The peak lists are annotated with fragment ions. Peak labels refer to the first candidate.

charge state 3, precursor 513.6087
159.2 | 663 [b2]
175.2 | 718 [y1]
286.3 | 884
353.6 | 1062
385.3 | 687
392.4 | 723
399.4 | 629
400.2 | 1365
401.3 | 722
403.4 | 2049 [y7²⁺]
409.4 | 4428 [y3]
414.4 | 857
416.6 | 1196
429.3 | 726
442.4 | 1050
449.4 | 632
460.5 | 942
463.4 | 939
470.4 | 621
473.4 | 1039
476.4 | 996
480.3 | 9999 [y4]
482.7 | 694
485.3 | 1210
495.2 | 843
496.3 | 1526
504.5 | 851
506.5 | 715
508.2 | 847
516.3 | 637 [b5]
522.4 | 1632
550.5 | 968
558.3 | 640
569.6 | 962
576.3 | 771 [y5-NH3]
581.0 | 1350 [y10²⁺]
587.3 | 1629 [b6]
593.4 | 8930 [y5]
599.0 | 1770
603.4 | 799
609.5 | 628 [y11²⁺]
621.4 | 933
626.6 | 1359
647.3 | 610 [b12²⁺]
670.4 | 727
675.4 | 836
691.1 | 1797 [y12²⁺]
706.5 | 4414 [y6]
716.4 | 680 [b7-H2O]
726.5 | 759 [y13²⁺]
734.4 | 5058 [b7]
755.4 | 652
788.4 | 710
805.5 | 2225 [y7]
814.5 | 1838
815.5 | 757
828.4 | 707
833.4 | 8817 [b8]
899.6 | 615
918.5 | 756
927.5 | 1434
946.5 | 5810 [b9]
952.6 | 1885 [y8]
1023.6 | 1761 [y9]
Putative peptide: SAYGHAFVLLAYAR
Match confidence: 99%
PTMs: none; Chemical formula: C73H107N19O18; Precursor mass error: +0.1 ppm; Intensity explained: 62%; Bond coverage: 13 of 13; Measured neutral mass: 1537.804 Da; Order taken from the database: none

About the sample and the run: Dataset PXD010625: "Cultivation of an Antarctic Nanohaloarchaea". Sample conditions: run type: fraction series; organism: Candidatus Nanohaloarchaeum antarcticus with Halorubrum lacusprofundi (enrichment co-culture); material: cells (whole cell protein extract); extract: SDS-PAGE gel slice, in-gel trypsin digest; fraction: gel slice below 52 kDa. Digest: trypsin. Source instrument: Orbitrap Fusion Lumos. Fragment masses are of low resolution, good to about 0.5 m/z.